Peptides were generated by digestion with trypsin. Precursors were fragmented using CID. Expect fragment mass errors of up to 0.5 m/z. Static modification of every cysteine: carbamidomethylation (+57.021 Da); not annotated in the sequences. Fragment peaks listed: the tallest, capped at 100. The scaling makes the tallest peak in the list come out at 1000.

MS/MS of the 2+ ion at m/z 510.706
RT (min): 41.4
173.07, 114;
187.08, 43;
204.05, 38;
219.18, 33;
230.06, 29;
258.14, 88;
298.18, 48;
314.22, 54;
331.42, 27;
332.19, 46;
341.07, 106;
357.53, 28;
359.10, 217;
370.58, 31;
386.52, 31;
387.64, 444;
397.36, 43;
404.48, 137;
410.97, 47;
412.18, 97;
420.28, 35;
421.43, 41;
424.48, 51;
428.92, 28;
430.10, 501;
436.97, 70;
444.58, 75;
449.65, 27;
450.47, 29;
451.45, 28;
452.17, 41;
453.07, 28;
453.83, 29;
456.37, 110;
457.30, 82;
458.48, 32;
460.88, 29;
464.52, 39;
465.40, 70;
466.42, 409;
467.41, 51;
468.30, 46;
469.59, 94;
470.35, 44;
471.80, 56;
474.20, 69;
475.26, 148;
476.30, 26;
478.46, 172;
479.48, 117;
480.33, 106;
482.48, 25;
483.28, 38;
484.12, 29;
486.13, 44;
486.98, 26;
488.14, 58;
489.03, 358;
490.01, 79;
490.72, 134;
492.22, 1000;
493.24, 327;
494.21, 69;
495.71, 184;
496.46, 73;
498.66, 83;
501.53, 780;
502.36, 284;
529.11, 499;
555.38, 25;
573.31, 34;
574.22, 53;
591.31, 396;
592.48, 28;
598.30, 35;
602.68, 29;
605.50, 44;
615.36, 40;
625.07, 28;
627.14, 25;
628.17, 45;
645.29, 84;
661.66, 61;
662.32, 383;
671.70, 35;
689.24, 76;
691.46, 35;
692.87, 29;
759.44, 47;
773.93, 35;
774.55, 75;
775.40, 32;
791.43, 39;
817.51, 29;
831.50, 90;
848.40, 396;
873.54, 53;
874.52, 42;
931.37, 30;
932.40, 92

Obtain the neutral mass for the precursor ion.
M = (m/z − 1.00728) × 2 = 1019.397 Da.

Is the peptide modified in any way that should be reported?
Yes. Modification(s): carbamylation on the N-terminus.

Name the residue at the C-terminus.
A, that is, alanine.

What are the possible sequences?
(+43.01)-EGEAVCQNA
Confidence in the match: 0.90
Next best: none in contention

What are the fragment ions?
mz,ion
173.07,b1
187.08,y2-17
204.05,y2
230.06,b2
332.19,y3
341.07,b3-18
359.10,b3
412.18,b4-18
430.10,b4
475.26,y4-17
476.30,y4-17+i
492.22,y4
493.24,y4+i
501.53,precursor-18^2
529.11,b5
574.22,y5-17
591.31,y5
592.48,y5+i
645.29,y6-17
662.32,y6
689.24,b6
791.43,y7
848.40,y8
931.37,b8

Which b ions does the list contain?
b1, b2, b3, b4, b5, b6 and b8.

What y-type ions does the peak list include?
y2, y3, y4, y5, y6, y7 and y8.